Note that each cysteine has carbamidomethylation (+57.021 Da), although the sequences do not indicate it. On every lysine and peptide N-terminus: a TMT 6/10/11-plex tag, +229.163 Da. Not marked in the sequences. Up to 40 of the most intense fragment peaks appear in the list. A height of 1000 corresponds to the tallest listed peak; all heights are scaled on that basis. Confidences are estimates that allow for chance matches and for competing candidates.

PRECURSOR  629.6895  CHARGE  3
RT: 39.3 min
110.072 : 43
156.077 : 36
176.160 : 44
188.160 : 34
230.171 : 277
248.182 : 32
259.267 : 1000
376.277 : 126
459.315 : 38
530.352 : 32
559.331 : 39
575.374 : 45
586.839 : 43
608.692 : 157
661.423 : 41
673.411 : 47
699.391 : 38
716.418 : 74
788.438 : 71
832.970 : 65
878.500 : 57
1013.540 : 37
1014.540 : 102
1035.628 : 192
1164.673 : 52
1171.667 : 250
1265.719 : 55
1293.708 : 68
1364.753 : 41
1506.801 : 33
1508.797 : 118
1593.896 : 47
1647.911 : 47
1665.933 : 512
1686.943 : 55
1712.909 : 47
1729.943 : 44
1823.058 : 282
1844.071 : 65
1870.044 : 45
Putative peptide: YGKIDEEAM(+15.99)K
Probability correct: 90%
Calculated mass: 1886.0428 Da
Matched intensity: 21%
Backbone bonds with an ion: 5 of 9
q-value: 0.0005
From protein: UPF0702 transmembrane protein YrbG (yrbG, O32050)
Residues: 100-109
Organism: Bacillus subtilis
Residues the ladder does not order: Y1-D5
Peak identities:
110.072 : 43 ?
156.077 : 36 ?
176.160 : 44 ?
188.160 : 34 ?
230.171 : 277 tag ion
248.182 : 32 ?
259.267 : 1000 ?
376.277 : 126 y1
459.315 : 38 y2-CH4SO
530.352 : 32 y3-CH4SO
559.331 : 39 ?
575.374 : 45 ?
586.839 : 43 ?
608.692 : 157 ?
661.423 : 41 ?
673.411 : 47 ?
699.391 : 38 ?
716.418 : 74 ?
788.438 : 71 y5-CH4SO
832.970 : 65 ?
878.500 : 57 ?
1013.540 : 37 ?
1014.540 : 102 ?
1035.628 : 192 b5
1164.673 : 52 b6
1171.667 : 250 ?
1265.719 : 55 a7
1293.708 : 68 b7
1364.753 : 41 b8
1506.801 : 33 ?
1508.797 : 118 ?
1593.896 : 47 ?
1647.911 : 47 ?
1665.933 : 512 ?
1686.943 : 55 ?
1712.909 : 47 ?
1729.943 : 44 ?
1823.058 : 282 ?
1844.071 : 65 ?
1870.044 : 45 ?

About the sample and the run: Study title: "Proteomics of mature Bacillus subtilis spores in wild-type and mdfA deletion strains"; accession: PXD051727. Derived from Bacillus subtilis PY79. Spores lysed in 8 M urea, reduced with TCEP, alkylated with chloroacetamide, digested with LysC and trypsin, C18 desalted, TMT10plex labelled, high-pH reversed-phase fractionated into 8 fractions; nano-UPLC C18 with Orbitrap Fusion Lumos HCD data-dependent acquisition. Recorded for this sample: strain: PY79; material: mature spores; extract: high pH reversed-phase peptide fraction; fraction: 3. Protease used: trypsin.